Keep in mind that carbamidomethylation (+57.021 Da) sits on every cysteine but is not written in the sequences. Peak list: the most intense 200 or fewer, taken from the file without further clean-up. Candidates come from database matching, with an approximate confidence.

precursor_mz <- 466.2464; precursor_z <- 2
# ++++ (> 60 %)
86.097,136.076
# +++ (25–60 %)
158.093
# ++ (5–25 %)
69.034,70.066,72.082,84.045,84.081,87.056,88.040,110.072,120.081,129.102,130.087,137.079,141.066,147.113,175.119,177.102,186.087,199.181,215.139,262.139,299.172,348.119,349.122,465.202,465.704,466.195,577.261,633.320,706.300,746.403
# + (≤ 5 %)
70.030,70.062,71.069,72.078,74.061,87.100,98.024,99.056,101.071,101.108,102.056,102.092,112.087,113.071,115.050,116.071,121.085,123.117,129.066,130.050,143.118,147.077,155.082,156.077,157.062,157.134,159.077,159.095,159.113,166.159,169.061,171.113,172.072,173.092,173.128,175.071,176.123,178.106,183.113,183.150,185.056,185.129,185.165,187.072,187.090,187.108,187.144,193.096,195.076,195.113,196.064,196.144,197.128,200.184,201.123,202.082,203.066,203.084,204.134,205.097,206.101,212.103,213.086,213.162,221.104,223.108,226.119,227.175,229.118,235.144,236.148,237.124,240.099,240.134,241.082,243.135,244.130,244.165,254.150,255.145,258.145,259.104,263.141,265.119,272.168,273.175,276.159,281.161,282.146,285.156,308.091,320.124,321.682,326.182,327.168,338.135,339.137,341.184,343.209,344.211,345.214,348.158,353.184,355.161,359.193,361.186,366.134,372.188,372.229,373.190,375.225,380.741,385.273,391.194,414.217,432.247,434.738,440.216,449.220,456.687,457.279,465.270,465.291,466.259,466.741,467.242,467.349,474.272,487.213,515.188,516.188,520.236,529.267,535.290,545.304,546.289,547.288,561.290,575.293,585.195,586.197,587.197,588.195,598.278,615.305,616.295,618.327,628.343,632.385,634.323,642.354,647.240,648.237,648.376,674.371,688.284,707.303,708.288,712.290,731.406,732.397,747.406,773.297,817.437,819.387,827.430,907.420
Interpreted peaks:
147.113 → y(1) +K
262.139 → y(2) +D
375.225 → y(3) +I
432.247 → y(4) +G
546.289 → y(5) +N
633.320 → y(6) +S
746.403 → y(7) +L
817.437 → y(8) +A
186.087 → b(2) +NA
299.172 → b(3) +L
129.102 → y(1)-H2O
130.087 → y(1)-NH3
244.130 → y(2)-H2O
529.267 → y(5)-NH3
615.305 → y(6)-H2O
616.295 → y(6)-NH3
169.061 → b(2)-NH3
281.161 → b(3)-H2O
282.146 → b(3)-NH3
87.056 → a(1)
158.093 → a(2)
259.104 → internal SNG
285.156 → internal NGI
372.188 → internal LSNG
84.081 → imm(K-NH3)
86.097 → imm(L/I)
88.040 → imm(D)
101.108 → imm(K)
87.100 → imm(L/I) isotope
159.095 → a(2) isotope
187.090 → b(2) isotope
263.141 → y(2) isotope
373.190 → internal LSNG isotope
547.288 → y(5) isotope
634.323 → y(6) isotope
747.406 → y(7) isotope
Call: NALSNGIDK, 99%
Chemical formula: C38H66N12O15
Error: +1.3 ppm
Share of listed intensity explained: 33%
Observed mass: 930.478 Da
Residues the ladder does not order: none
Probable second peptide in the scan: LLEGEESR (2+, m/z 466.74): y(1) 175.119, b(2) 227.175, y(3) 391.194, y(4) 520.236, y(5) 577.261, y(6) 706.300, y(7) 819.387

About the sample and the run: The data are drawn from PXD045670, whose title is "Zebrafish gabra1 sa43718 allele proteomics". Species: Danio rerio. Conditions of this sample: material: whole brain homogenate. Proteolysis was carried out with trypsin. Instrument | Q Exactive.